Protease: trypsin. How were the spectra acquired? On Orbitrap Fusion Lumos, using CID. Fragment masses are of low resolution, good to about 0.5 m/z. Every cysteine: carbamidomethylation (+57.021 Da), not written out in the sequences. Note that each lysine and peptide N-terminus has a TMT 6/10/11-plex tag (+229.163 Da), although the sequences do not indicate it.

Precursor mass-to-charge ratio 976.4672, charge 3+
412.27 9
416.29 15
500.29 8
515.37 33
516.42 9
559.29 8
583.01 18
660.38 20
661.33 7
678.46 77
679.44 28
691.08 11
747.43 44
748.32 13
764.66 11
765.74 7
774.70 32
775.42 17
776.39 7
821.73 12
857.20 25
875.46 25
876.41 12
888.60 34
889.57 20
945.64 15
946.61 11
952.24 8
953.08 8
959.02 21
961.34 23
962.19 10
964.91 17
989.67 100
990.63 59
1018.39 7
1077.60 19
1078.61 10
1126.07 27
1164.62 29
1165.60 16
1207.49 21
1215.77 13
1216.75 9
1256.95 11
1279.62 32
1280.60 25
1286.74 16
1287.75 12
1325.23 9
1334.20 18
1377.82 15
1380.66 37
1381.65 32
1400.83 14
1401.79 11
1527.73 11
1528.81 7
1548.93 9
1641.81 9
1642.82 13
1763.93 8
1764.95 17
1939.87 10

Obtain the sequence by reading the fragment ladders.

The precursor, m/z 976.4672 with charge state 3+, has neutral mass 2926.380 Da.

y series, C-terminal residue first, counted from water plus a proton (19.018):
y 500.29: +481.27 = residues not identified by this step
y 660.38: +160.09 = C(+57.02)
y 747.43: +87.05 = S
y 875.46: +128.03 = Q
y 1077.60: +202.14 = possibly A + M, or D + S, or T + T (order not shown)
y 1164.62: +87.02 = S
y 1279.62: +115.00 = D
y 1380.66: +101.04 = T
y 1527.73: +147.07 = F
y 1641.81: +114.08 = N
Spacing between the final y ion and MH+: 1285.58 = residues not identified by this step

We read the b series from the N-terminus, starting from a proton (1.007):
b1 416.29: +415.28 = W with the terminal +229.16
b2 515.37: +99.08 = V
b3 678.46: +163.09 = Y
b4 775.42: +96.96 = P
b5 888.60: +113.18 = L/I
b6 989.67: +101.07 = T
b8 1215.77: +226.10 = possibly E + P, or L/I + L/I (order not shown)
b9 1286.74: +70.97 = A
b10 1400.83: +114.09 = N
b 1763.93: +363.10 = residues not identified by this step

So far the sequence reads WVYPLT(226.10 Da)ANFTDS(202.14 Da)QSC(481.27 Da), with masses in place of the unread parts. Each L may be isoleucine.

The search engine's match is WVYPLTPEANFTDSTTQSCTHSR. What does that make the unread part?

The gap of 226.10 is PE, calculated 226.095.
The gap of 202.14 is TT, calculated 202.095.
The gap of 481.27 is THSR, calculated 481.240.
Peptide mass: 2926.376 Da (calculated).

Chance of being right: 99%
Fragment ions:
b1 416.29
y4 500.29
b2 515.37
b2 iso1 516.42
y10 2+ 583.01
y5 660.38
y5 iso1 661.33
b3 678.46
b3 iso1 679.44
y12 2+ 691.08
y6 747.43
y6 iso1 748.32
y13 2+ 764.66
b11 2+ 774.70
b4 775.42
b4 iso1 776.39
y14 2+ 821.73
y15 2+ 857.20
y7 875.46
y7 iso1 876.41
b5 888.60
b5 iso1 889.57
b6 989.67
b6 iso1 990.63
y9 1077.60
y9 iso1 1078.61
y10 1164.62
y10 iso1 1165.60
y21 2+ 1207.49
b8 1215.77
b8 iso1 1216.75
y22 2+ 1256.95
y11 1279.62
y11 iso1 1280.60
b9 1286.74
b9 iso1 1287.75
y12 1380.66
y12 iso1 1381.65
b10 1400.83
b10 iso1 1401.79
y13 1527.73
y13 iso1 1528.81
y14 1641.81
b13 1763.93